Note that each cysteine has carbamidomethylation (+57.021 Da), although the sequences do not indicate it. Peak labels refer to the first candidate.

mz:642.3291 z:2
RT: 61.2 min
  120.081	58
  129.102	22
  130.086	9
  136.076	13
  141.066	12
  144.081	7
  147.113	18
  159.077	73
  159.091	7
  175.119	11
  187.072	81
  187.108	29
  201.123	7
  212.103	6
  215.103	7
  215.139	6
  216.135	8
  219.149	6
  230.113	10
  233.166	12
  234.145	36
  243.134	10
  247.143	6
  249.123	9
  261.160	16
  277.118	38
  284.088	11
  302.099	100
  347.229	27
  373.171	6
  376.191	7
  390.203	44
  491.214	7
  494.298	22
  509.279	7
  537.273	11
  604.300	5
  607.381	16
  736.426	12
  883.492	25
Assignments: y1 147.113 | y2 234.145 | y3 347.229 | y4 494.298 | y5 607.381 | y6 736.426 | y7 883.492 | b2 187.072 | b3 302.099 | y1-H2O 129.102 | y1-NH3 130.086 | y2-H2O 216.135 | b3-H2O 284.088 | a2 159.077 | internal-DV-CO 187.108 | internal-LS 201.123 | internal-DV 215.103 | internal-EL-CO 215.139 | internal-VF-CO 219.149 | internal-LF-CO 233.166 | internal-EL 243.134 | internal-VF 247.143 | internal-FE-CO 249.123 | internal-LF 261.160 | internal-FE 277.118 | internal-FEL 390.203 | internal-DVFE 491.214 | internal-FELF 537.273 | immonium F 120.081
Potential peptides:
1. DADVFELFLSK, probability 0.99
Modifications: none
Theoretical neutral mass: 1282.6445 Da
Precursor error: -0.7 ppm
Explained intensity: 89%

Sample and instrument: The material is from Homo sapiens. Sample conditions: material: ejaculated spermatozoa. Digested with trypsin. Peptide fragmentation: HCD.